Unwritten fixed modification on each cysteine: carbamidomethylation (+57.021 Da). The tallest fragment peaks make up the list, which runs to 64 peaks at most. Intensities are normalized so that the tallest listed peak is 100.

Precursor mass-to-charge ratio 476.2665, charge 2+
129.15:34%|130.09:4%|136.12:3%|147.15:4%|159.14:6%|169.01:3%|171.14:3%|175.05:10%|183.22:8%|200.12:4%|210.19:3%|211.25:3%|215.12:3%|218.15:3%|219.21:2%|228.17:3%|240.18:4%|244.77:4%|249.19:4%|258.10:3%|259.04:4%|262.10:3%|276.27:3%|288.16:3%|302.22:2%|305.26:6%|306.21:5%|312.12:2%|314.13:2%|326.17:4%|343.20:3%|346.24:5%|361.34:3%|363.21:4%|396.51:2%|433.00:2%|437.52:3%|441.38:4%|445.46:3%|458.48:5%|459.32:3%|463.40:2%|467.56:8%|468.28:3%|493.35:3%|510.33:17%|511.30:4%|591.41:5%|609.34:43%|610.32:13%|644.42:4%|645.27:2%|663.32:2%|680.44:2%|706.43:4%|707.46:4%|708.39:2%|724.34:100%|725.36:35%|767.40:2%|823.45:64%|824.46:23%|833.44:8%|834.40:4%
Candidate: KVDVFTSR
Probability: 0.99
Modified residues: none
Chemical formula: C42H70N12O13
Bonds covered: 7 of 7
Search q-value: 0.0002
Ion assignments: y1 = 175.05; a2 = 200.12; b2-H2O = 210.19; b2 = 228.17; y2 = 262.10; b3-NH3 = 326.17; b3 = 343.20; y3 = 363.21; p-H2O++ = 467.56; y4 = 510.33; y4 iso1 = 511.30; y5-H2O = 591.41; y5 = 609.34; y5 iso1 = 610.32; y6-H2O = 706.43; y6 = 724.34; y6 iso1 = 725.36; y7 = 823.45; y7 iso1 = 824.46

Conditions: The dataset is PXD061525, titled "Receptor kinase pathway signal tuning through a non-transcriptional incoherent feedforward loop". The sample derives from Arabidopsis thaliana. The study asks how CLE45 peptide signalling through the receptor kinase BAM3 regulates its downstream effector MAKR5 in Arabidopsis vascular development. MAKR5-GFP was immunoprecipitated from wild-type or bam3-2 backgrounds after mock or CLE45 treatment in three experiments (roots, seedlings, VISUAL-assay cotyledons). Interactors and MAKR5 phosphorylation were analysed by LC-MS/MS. Anti-GFP immunoprecipitation of MAKR5-GFP, SDS-PAGE, in-gel trypsin digestion (5 lane slices for shotgun, or MAKR5 band for phospho analysis); nano-LC C18 on an Orbitrap Fusion, DDA top speed, HCD, ion-trap MS2. Sample conditions: treatment: CLE45 peptide; material: roots; dose: 20 nM; time: 3 h treatment; extract: anti-GFP immunoprecipitate, gel lane 15-250 kDa. The protease used was trypsin. Measured on Orbitrap Fusion. Fragment m/z values are accurate only to about 0.5.